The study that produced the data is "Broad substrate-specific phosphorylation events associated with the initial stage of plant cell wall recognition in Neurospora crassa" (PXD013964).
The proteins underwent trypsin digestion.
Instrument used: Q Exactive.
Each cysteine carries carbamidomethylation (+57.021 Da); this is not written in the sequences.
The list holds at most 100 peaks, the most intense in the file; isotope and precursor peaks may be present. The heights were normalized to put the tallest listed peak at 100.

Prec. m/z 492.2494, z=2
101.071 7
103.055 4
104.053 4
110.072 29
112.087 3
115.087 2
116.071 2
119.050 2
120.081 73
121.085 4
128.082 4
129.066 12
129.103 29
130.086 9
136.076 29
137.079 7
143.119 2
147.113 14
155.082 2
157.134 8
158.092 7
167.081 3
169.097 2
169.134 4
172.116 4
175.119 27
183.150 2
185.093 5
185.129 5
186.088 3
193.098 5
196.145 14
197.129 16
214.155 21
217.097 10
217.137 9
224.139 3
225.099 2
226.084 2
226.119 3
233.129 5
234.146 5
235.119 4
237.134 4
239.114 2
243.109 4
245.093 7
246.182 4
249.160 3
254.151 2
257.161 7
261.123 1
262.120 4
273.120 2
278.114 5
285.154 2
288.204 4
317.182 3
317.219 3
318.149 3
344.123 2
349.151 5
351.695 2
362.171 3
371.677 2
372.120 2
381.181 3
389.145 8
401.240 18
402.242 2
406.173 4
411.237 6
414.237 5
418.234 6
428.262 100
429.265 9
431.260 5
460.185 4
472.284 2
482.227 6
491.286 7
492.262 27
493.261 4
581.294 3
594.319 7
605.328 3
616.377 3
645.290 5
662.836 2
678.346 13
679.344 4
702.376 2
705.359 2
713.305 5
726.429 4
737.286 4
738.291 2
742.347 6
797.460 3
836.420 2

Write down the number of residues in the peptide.
Its length is 8 residues.

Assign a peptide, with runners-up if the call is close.
#1 FNQYNAVK - 0.99

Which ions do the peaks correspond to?
y1 (147.113); y2 (246.182); y3 (317.219); y4 (431.260); y5 (594.319); y7 (836.420); b2 (262.120); y1-18 (129.103); y1-17 (130.086); y4-17 (414.237); y6-17 (705.359); b2-17 (245.093); int. NAV (285.154); int. YNA (349.151); int. NQY (406.173); immonium Q (101.071); immonium F (120.081); immonium Y (136.076); immonium F M+1 (121.085); immonium Y M+1 (137.079)